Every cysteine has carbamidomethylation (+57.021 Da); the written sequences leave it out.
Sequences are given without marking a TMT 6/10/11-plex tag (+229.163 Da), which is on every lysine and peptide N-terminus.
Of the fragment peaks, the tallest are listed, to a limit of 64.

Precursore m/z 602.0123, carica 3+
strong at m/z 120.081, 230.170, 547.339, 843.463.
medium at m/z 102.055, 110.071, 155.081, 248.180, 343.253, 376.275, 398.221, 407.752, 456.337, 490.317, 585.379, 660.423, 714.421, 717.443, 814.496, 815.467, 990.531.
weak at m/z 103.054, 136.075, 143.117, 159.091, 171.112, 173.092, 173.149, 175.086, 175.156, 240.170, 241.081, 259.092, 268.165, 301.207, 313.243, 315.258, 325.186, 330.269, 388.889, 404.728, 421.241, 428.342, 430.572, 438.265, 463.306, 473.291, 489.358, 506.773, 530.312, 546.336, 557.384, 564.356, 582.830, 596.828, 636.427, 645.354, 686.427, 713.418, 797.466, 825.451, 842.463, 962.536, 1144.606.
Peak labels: immonium E = 102.055, immonium F = 120.081, internal GI-CO = 143.117, internal PG = 155.081, internal GI = 171.112, intact tag = 230.170, internal EE-H2O = 241.081, internal EE = 259.092, internal PGI = 268.165, a1 = 315.258, internal PGIG = 325.186, b1 = 343.253, y1 = 376.275, y6++ = 407.752, a2 = 428.342, b2 = 456.337, y2-NH3 = 473.291, y2 = 490.317, y3-NH3 = 530.312, y3 = 547.339, a3 = 557.384, b3 = 585.379, y4 = 660.423, a4 = 686.427, b4 = 714.421, y5 = 717.443, y6-NH3 = 797.466, y6 = 814.496, a5 = 815.467, b5-H2O = 825.451, b5 = 843.463, a6 = 962.536, b6 = 990.531, b8 = 1144.606
Suggested sequence: LIEEEFPGIGNK
P(correct): 99%
Alternatives: none found
PTMs: only the fixed ones; Monoisotopic mass: 1803.0184 Da; Mass error: -1.8 ppm; Matched intensity: 83%; Bonds covered: 11 of 11; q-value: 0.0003; Protein: Collagenase 3 (Mmp13, P33435)

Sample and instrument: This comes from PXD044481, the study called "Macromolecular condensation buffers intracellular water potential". Sample from Mus musculus. Sample conditions: material: primary lung fibroblasts; tmt channels: control, hypoosmotic, hyperosmotic, low temperature, high temperature (duplicates) mixed in one run. Digest: trypsin. MS2 spectra: HCD, acquired on Q Exactive.